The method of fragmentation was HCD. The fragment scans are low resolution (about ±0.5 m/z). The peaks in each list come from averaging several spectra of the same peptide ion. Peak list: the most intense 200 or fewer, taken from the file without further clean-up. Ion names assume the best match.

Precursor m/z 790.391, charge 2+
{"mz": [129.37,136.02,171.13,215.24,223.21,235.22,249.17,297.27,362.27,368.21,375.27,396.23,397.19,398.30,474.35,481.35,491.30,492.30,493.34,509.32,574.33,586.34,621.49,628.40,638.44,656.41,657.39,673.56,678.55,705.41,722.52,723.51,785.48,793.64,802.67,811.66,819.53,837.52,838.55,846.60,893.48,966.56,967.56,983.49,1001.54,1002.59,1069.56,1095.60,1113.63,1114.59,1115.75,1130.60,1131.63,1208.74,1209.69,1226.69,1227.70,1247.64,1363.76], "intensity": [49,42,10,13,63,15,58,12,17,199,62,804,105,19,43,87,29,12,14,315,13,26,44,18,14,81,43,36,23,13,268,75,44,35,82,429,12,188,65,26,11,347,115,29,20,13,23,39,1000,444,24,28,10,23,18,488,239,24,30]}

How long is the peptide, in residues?
It contains 13 residues.

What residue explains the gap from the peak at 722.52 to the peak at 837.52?
Delta = 115.00; match: aspartate (D) (residue mass 115.03).

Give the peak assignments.
375.27 -> y3 +VTR, 474.35 -> y4 +V, 621.49 -> y5 +F, 722.52 -> y6 +T, 837.52 -> y7 +D, 966.56 -> y8 +E, 1113.63 -> y9 +F, 1226.69 -> y10 +L, 1363.76 -> y11 +H, 819.53 -> y7-H2O, 1095.60 -> y9-H2O, 1208.74 -> y10-H2O, 673.56 -> y11-H2O^2, 586.34 -> a5, 723.51 -> y6 13C, 838.55 -> y7 13C, 967.56 -> y8 13C, 1114.59 -> y9 13C, 1227.70 -> y10 13C

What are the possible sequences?
SEHLFEDTFVVTR [secure]

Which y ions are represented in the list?
y3, y4, y5, y6, y7, y8, y9, y10 and y11.

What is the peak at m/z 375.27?
Identity of m/z 375.27: y3 - the last 3 residues (VTR), charge 1+.